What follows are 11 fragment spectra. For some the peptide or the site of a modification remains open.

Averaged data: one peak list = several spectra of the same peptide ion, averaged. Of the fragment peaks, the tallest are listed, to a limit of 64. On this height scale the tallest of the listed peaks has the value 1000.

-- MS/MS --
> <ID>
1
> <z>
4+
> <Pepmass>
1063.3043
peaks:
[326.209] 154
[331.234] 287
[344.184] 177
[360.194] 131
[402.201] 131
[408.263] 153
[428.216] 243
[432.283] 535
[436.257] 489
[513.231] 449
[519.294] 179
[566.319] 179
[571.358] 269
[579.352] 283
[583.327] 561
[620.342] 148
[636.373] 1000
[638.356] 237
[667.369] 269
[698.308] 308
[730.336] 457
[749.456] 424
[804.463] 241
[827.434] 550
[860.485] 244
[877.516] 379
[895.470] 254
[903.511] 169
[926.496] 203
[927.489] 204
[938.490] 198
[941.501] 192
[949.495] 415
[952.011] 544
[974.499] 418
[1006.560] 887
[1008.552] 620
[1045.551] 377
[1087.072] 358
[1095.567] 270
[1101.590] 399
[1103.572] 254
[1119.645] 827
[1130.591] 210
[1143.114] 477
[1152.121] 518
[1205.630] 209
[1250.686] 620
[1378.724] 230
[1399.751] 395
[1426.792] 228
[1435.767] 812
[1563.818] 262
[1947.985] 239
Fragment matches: {"331.234": "y3 +LAK", "432.283": "y4 +T", "579.352": "y5 +F", "636.373": "y6 +G", "749.456": "y7 +L", "877.516": "y8 +Q", "1006.560": "y9 +E", "1119.645": "y10 +L", "1250.686": "y11 +M", "1435.767": "y13 +GQ", "1563.818": "y14 +Q", "1947.985": "y18", "974.499": "y18²⁺", "436.257": "b4", "804.463": "b8", "952.011": "b19²⁺", "1008.552": "b20²⁺ +L", "1101.590": "b21²⁺ +W", "1152.121": "b22²⁺ +T", "860.485": "y8-NH3", "1143.114": "b22-H2O²⁺", "408.263": "a4", "428.216": "int EQLG", "513.231": "int PESAQ", "519.294": "int PPQPV", "620.342": "int PPQPVT"}
Best hit: LPPQPVTAIVYTAAAHSANLWTPESAQGQMLEQLGFTLAK (confidence 90%)
Mods: none
Protein: Ferric enterobactin-binding periplasmic protein FepB (fepB, P0AEL6)

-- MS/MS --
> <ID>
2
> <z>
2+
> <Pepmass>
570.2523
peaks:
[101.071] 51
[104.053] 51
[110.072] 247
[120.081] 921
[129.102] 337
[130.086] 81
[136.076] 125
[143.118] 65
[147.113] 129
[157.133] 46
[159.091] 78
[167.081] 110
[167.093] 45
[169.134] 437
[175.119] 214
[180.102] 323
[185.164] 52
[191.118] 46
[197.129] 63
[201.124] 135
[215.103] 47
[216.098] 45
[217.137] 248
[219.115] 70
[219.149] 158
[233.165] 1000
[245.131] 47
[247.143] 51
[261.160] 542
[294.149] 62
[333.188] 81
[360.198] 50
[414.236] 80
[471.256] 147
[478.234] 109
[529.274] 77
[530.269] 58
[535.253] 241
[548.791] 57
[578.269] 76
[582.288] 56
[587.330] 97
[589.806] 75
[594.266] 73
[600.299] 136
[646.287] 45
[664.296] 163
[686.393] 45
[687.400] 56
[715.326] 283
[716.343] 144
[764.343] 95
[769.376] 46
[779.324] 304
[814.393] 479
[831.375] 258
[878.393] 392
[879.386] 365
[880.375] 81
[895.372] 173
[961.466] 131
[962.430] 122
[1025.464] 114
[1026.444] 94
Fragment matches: {"175.119": "y1 +R", "333.188": "y3 +SA", "594.266": "y5 +NM[Oxidation]", "895.372": "y7 +DW", "245.131": "b2 +LM", "530.269": "y5-CH4SO", "716.343": "y6-CH4SO", "831.375": "y7-CH4SO", "217.137": "a2", "104.053": "imm(M)", "159.091": "imm(W)"}
Best hit: LMDWNM[Oxidation]SAR (confidence 65%) / LM[Oxidation]DWNMSAR (confidence 25%)
Protein: Oxidoreductase YdhF (ydhF, P76187)

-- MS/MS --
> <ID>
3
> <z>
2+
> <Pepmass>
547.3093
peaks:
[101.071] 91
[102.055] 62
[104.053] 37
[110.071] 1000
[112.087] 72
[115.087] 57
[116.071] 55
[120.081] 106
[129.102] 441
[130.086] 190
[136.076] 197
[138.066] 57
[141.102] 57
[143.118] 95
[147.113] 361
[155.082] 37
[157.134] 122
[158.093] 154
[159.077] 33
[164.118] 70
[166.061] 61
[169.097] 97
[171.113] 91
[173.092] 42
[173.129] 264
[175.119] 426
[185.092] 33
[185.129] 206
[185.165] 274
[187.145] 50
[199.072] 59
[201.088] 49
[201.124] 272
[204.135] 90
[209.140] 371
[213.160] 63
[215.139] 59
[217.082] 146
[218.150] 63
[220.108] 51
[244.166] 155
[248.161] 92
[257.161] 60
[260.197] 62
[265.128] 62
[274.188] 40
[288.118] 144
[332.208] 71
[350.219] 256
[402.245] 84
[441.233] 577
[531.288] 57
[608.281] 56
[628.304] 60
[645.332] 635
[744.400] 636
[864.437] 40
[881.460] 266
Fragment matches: {"175.119": "y1 +R", "274.188": "y2 +V", "402.245": "y3 +Q", "531.288": "y4 +E", "645.332": "y5 +N", "744.400": "y6 +V", "881.460": "y7 +H", "441.233": "y7²⁺", "213.160": "b2 +LV", "350.219": "b3 +H", "158.093": "y1-NH3", "257.161": "y2-NH3", "628.304": "y5-NH3", "864.437": "y7-NH3", "332.208": "b3-H2O", "185.165": "a2", "101.071": "imm(Q)", "102.055": "imm(E)", "110.071": "imm(H)", "112.087": "imm(R-NH3)"}
Best hit: LVHVNEQVR (confidence 99%)
Mods: none
Protein: Uncharacterized protein YfeC (yfeC, P0AD37)

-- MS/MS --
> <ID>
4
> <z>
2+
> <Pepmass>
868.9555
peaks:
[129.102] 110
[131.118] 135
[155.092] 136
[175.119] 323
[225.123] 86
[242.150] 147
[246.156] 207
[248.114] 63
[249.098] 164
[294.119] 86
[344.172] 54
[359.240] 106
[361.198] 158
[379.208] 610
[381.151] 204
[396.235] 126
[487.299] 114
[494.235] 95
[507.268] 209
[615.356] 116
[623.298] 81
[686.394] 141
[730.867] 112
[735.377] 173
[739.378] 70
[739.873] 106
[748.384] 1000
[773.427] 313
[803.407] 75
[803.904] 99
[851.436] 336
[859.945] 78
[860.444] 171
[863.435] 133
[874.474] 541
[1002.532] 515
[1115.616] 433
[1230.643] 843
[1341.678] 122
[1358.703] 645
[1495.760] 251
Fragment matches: {"175.119": "y1 +R", "246.156": "y2 +A", "359.240": "y3 +I", "487.299": "y4 +Q", "615.356": "y5 +Q", "686.394": "y6 +A", "773.427": "y7 +S", "874.474": "y8 +T", "1002.532": "y9 +Q", "1115.616": "y10 +L", "1230.643": "y11 +D", "1358.703": "y12 +Q", "1495.760": "y13 +H", "748.384": "y13²⁺", "242.150": "b2 +LQ", "379.208": "b3 +H", "507.268": "b4 +Q", "735.377": "b6 +DL", "863.435": "b7 +Q", "1341.678": "y12-NH3", "739.378": "y13-H2O²⁺", "739.873": "y13-NH3²⁺", "803.407": "y14-H2O²⁺", "803.904": "y14-NH3²⁺", "225.123": "b2-NH3", "361.198": "b3-H2O", "859.945": "parent-H2O²⁺", "860.444": "parent-NH3²⁺", "381.151": "int HQD", "494.235": "int HQDL"}
Best hit: LQHQDLQTSAQQIAR (confidence 99%)
Mods: none
Protein: Putative transport protein YbjL (ybjL, P60869)

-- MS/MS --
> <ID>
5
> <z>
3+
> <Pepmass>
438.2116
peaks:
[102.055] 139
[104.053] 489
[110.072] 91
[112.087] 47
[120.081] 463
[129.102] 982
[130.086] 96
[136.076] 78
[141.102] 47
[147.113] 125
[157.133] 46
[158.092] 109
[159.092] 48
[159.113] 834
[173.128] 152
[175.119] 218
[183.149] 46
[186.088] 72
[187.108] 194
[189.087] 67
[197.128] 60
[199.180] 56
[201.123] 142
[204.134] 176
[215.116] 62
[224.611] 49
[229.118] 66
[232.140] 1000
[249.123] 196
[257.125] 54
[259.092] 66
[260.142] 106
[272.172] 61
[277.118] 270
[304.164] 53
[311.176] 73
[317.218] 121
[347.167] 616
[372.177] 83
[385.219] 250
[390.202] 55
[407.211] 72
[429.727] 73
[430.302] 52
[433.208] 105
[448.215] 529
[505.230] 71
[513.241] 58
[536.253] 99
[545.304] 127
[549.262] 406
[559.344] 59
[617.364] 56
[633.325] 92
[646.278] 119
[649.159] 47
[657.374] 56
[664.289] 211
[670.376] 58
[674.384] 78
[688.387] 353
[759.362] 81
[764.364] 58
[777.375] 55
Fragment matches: {"175.119": "y1 +R", "232.140": "y2 +G", "347.167": "y3 +D", "448.215": "y4 +T", "224.611": "y4²⁺", "549.262": "y5 +T", "664.289": "y6 +D", "777.375": "y7 +L", "260.142": "b2 +MK", "407.211": "b3 +F", "536.253": "b4 +E", "764.364": "b6 +LD", "433.208": "b7²⁺ +T", "158.092": "y1-NH3", "215.116": "y2-NH3", "646.278": "y6-H2O", "759.362": "y7-H2O", "201.123": "int LD-CO", "229.118": "int LD", "249.123": "int FE-CO", "277.118": "int FE", "390.202": "int FEL", "505.230": "int FELD", "102.055": "imm(E)", "104.053": "imm(M)", "112.087": "imm(R-NH3)", "120.081": "imm(F)"}
Best hit: MKFELDTTDGR (confidence 99%)
Mods: none
Protein: Queuine tRNA-ribosyltransferase (tgt, P0A847)

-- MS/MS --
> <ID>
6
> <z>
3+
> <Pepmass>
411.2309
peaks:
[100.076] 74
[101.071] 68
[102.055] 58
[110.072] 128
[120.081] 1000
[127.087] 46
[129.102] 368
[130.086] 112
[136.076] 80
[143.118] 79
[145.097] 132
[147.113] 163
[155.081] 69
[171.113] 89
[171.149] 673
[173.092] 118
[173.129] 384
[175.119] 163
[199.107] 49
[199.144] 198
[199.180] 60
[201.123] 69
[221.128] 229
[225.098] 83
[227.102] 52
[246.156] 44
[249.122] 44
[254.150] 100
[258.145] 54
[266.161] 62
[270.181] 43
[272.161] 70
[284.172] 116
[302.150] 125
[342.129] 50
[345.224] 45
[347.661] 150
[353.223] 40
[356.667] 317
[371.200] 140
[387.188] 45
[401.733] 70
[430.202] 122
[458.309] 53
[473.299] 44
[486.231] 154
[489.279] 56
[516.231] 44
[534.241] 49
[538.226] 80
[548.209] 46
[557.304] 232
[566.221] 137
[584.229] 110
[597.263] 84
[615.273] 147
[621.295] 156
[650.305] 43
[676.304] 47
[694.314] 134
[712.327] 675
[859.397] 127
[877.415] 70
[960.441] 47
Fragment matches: {"147.113": "y1 +K", "534.241": "y4 +EEE", "877.415": "y7 +ETL", "129.102": "y1-H2O", "130.086": "y1-NH3", "258.145": "y2-H2O", "387.188": "y3-H2O", "516.231": "y4-H2O", "859.397": "y7-H2O", "430.202": "y7-H2O²⁺", "284.172": "b5-H2O²⁺", "199.180": "a2", "102.055": "imm(E)"}
Best hit: LLKETLEEEK (confidence 90%)
Mods: none
Protein: Protein YciF (yciF, P21362)

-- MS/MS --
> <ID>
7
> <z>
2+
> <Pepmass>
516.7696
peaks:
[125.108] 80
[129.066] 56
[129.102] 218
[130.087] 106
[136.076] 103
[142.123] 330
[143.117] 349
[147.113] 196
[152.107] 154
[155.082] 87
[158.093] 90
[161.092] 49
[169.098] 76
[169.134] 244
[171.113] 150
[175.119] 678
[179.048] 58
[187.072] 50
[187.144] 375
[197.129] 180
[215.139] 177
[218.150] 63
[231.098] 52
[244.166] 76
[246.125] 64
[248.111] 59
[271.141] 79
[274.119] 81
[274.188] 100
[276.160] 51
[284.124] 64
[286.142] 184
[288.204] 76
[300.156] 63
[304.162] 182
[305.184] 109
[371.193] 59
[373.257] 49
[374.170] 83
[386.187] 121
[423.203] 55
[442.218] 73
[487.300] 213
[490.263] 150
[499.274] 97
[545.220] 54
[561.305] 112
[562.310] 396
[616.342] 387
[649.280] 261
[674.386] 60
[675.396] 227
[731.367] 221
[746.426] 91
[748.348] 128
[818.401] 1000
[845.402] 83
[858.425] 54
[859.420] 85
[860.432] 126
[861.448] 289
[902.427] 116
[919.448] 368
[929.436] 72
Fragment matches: {"175.119": "y1 +R", "274.188": "y2 +V", "373.257": "y3 +V", "487.300": "y4 +N", "616.342": "y5 +E", "731.367": "y6 +D", "818.401": "y7 +S", "919.448": "y8 +T", "215.139": "b2 +LT", "858.425": "b8", "158.093": "y1-NH3", "902.427": "y8-NH3", "197.129": "b2-H2O", "187.144": "a2"}
Best hit: LTSDENVVR (confidence 99%)
Mods: none
Protein: Modulator of FtsH protease HflK (hflK, P0ABC7)

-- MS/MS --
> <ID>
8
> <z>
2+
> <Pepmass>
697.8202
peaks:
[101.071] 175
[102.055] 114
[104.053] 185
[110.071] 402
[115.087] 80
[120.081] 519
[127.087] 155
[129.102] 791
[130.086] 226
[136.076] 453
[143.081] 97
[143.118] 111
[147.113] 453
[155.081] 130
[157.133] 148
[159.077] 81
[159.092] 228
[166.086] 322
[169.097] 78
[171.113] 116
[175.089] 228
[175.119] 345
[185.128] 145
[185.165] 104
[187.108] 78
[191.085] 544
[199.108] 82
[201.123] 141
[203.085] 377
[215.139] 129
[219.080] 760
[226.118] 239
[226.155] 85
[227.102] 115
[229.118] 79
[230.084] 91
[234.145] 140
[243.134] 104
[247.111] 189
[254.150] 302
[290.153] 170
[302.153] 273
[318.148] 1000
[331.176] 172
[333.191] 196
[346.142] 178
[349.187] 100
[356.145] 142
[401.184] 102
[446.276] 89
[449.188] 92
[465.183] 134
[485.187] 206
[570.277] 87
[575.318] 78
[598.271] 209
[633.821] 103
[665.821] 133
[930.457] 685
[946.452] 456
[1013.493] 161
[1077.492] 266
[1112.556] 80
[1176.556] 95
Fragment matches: {"147.113": "y1 +K", "333.191": "y2 +W", "446.276": "y3 +L", "575.318": "y4 +E", "930.457": "y7 +PEE", "1077.492": "y8 +M[Oxidation]", "1176.556": "y9 +V", "219.080": "b2 +M[Oxidation]A", "318.148": "b3 +V", "465.183": "b4 +M[Oxidation]", "129.102": "y1-H2O", "130.086": "y1-NH3", "1013.493": "y8-CH4SO", "1112.556": "y9-CH4SO", "155.081": "b2-CH4SO", "254.150": "b3-CH4SO", "401.184": "b4-CH4SO", "191.085": "a2", "290.153": "a3", "665.821": "parent-CH4SO²⁺", "356.145": "int PEE", "485.187": "int PEEE", "598.271": "int PEEEL", "102.055": "imm(E)", "104.053": "imm(M)", "159.092": "imm(W)"}
Best hit: M[Oxidation]AVM[Oxidation]PEEELWK (confidence 99%)
Mods: oxidation on M1 and oxidation on M4
Protein: Magnesium-transporting ATPase, P-type 1 (mgtA, P0ABB8)

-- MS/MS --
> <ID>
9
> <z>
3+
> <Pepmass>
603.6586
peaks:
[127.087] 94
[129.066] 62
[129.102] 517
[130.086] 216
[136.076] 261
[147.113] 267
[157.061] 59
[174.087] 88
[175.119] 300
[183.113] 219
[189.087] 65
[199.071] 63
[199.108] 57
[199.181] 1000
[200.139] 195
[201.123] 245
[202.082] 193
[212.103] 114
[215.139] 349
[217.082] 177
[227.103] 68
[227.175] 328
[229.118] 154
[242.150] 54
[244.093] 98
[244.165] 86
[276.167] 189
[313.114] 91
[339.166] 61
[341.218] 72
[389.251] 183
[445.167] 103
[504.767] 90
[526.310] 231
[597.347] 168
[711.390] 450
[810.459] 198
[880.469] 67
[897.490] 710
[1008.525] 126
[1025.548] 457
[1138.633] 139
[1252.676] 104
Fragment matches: {"175.119": "y1 +R", "276.167": "y2 +T", "389.251": "y3 +L", "526.310": "y4 +H", "597.347": "y5 +A", "711.390": "y6 +N", "810.459": "y7 +V", "897.490": "y8 +S", "1025.548": "y9 +Q", "1138.633": "y10 +L", "1252.676": "y11 +N", "227.175": "b2 +LL", "341.218": "b3 +N", "880.469": "y8-NH3", "1008.525": "y9-NH3", "504.767": "y9-NH3²⁺", "199.181": "a2", "174.087": "int NS-CO", "189.087": "int SE-CO", "199.071": "int SE-H2O", "202.082": "int NS", "215.139": "int LT", "217.082": "int SE", "242.150": "int LQ", "244.093": "int EN", "445.167": "int NSEN"}
Best hit: LLNSENLQSVNAHLTR (confidence 99%)
Mods: none
Protein: Uncharacterized protein YuaY (yuaY, Q9JMR6)

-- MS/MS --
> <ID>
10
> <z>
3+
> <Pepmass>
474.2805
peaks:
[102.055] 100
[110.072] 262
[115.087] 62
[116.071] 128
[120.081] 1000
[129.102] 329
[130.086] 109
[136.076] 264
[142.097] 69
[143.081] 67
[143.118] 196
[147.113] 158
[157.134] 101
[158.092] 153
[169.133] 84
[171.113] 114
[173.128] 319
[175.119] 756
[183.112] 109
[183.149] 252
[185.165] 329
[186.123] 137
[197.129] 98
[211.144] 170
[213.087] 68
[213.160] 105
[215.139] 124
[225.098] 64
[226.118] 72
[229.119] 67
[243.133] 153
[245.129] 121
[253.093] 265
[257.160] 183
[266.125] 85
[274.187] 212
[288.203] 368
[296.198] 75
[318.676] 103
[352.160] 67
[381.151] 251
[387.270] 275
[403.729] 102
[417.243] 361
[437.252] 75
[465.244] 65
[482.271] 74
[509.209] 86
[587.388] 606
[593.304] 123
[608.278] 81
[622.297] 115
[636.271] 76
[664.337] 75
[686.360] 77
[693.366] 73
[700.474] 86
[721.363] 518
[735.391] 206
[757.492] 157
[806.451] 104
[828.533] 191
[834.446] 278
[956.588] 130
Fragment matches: {"175.119": "y1 +R", "274.187": "y2 +V", "387.270": "y3 +L", "587.388": "y5 +LS", "700.474": "y6 +L", "757.492": "y7 +G", "828.533": "y8 +A", "956.588": "y9 +Q", "213.160": "b2 +LV", "465.244": "b4 +DH", "593.304": "b5 +Q", "664.337": "b6 +A", "721.363": "b7 +G", "834.446": "b8 +L", "158.092": "y1-NH3", "257.160": "y2-NH3", "185.165": "a2", "437.252": "a4", "693.366": "a7", "806.451": "a8", "352.160": "int VDH", "381.151": "int DHQ", "110.072": "imm(H)"}
Best hit: LVDHQAGLLSLVR (confidence 99%)
Mods: none
Protein: Probable hydrolase YcaC (ycaC, P21367)

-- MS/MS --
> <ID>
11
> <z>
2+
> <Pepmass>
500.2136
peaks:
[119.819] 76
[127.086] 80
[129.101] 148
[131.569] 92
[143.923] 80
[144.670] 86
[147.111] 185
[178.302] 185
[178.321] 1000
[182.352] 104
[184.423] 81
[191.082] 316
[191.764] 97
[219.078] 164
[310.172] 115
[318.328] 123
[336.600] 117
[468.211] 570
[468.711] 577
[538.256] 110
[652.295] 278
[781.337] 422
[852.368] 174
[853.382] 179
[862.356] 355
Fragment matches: {"147.111": "y1 +K", "310.172": "y2 +Y", "538.256": "y5 +NGG", "652.295": "y6 +N", "781.337": "y7 +E", "852.368": "y8 +A", "219.078": "b2 +M[Oxidation]A", "129.101": "y1-H2O", "191.082": "a2", "468.211": "parent-CH4SO²⁺", "468.711": "parent-CH4SO²⁺+i", "853.382": "y8+i"}
Best hit: M[Oxidation]AENNGGYK (confidence 99%)
Mods: oxidation on M1
Protein: Fructose-bisphosphate aldolase class 1 (fbaB, P0A991)

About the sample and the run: Sample from Escherichia coli. These are HCD spectra.